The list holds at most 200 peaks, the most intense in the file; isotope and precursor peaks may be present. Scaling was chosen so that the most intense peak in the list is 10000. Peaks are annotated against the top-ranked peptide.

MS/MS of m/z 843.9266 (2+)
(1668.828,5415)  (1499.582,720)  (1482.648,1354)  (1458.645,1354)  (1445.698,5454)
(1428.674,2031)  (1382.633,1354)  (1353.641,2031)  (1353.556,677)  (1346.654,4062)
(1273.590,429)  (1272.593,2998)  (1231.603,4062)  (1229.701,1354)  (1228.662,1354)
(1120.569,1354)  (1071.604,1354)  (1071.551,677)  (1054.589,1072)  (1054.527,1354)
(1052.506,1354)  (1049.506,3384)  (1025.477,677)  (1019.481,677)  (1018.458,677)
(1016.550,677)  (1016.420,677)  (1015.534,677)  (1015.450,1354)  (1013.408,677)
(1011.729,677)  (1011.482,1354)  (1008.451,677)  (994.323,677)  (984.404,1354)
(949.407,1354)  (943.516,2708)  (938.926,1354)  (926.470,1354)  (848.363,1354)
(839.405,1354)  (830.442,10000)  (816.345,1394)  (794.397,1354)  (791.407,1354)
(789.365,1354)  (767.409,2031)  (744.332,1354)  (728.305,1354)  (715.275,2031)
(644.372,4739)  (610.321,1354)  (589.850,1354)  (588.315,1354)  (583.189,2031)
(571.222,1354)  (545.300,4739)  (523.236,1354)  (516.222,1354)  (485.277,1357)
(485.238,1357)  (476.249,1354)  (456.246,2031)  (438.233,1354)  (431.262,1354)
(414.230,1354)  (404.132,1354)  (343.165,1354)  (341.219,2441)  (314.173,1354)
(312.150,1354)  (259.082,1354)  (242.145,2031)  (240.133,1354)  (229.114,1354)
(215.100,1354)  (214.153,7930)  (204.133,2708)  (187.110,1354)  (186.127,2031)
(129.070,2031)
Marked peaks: 204.133 (y2+), 431.262 (y4+), 545.300 (y5+), 644.372 (y6+), 830.442 (y8+), 943.516 (y9+), 1231.603 (y11+), 1346.654 (y12+), 1445.698 (y13+), 242.145 (b2+), 341.219 (b3+), 456.246 (b4+), 744.332 (b6+), 187.110 (y2-NH3+), 414.230 (y4-NH3+), 1428.674 (y13-NH3+), 438.233 (b4-H2O+), 839.405 (b7-H2O+), 1025.477 (b9-H2O+), 214.153 (a2+), 215.100 (internal-VD)
Putative peptide: QIVDC[Carbamidomethyl]QLADVNNIGK
Confidence in the match: 99%
Could also be: nothing close
Modifications: carbamidomethylation on C5
Chemical formula: C70H119N21O25S
Monoisotopic mass: 1685.8407 Da
Mass error: -1.2 ppm
Intensity explained: 44%
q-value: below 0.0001
Precursor neutral mass: 1685.839 Da

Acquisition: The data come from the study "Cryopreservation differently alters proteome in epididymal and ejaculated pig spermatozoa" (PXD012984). Sample species: Sus scrofa domesticus. Recorded for this sample: material: spermatozoa. The protein sample was treated with trypsin for digestion. The measurements were made on TripleTOF 5600.